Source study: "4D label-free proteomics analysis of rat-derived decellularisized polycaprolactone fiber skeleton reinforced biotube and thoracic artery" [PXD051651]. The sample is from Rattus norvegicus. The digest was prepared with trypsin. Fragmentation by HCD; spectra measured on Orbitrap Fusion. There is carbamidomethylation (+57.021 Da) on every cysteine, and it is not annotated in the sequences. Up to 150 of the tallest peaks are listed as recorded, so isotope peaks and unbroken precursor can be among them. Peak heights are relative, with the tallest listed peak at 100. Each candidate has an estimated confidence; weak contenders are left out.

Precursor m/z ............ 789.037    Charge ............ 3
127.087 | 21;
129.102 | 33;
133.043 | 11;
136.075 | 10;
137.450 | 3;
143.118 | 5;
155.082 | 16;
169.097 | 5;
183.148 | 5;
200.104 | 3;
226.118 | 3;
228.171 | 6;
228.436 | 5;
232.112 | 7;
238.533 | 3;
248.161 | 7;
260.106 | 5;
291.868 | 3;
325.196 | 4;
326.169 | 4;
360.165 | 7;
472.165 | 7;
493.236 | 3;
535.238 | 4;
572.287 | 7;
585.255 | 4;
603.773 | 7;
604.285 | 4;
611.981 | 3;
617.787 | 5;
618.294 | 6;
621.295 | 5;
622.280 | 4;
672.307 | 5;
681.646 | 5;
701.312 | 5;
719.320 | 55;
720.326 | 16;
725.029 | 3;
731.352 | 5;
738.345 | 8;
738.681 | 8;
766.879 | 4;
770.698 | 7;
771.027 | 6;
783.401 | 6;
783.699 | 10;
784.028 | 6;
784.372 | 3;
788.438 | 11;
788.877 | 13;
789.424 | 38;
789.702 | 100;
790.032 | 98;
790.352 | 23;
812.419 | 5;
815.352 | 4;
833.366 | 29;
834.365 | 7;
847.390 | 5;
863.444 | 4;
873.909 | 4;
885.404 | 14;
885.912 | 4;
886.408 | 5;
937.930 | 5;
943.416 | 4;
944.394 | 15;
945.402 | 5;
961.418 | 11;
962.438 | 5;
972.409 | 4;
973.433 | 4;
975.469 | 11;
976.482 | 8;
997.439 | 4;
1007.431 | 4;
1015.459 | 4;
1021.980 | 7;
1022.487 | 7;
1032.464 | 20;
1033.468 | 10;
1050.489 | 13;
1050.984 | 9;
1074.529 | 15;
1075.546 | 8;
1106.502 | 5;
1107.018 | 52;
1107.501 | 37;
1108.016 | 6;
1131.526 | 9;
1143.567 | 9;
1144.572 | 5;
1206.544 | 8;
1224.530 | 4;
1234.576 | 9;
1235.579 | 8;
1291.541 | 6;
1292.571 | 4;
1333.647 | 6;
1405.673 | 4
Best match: VKPLDSGDYVCVAQNPSGDDTK
Confidence in the match: very high
PTMs: only the fixed ones
Formula: C99H157N27O38S
Monoisotopic mass: 2364.0904 Da
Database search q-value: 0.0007
Protein match: Immunoglobulin superfamily member 10 (Igsf10, Q6WRH9)
Protein's organism: Rattus norvegicus
Measured neutral mass: 2364.089 Da
Order not shown by the fragments: V1-K2, P3-D8, G18-D20, T21-K22
Ion assignments: 719.320 y(7); 129.102 y(1)-H2O; 833.366 y(8); 1032.464 y(10); 720.326 y(7) M+1; 1074.529 b(10); 944.394 y(9)-NH3; 1050.489 b(20)-H2O(2+); 133.043 immonium C(cam); 961.418 y(9); 975.469 b(9); 1033.468 y(10) M+1; 136.075 immonium Y; 1234.576 b(11); 1131.526 y(11); 1050.984 b(20)-H2O(2+) M+1; 1235.579 b(11) M+1; 360.165 y(7)(2+); 472.165 int PSGDD; 834.365 y(8) M+1; 248.161 y(2); 618.294 b(11)(2+) M+1; 1333.647 b(12); 1291.541 y(12); 228.171 b(2); 812.419 b(8); 945.402 y(9)-NH3 M+1; 701.312 y(7)-H2O; 617.787 b(11)(2+); 326.169 int PLD; 622.280 y(6); 815.352 y(8)-H2O; 943.416 y(9)-H2O; 585.255 int PLDSGD; 766.879 b(14)(2+); 535.238 y(5)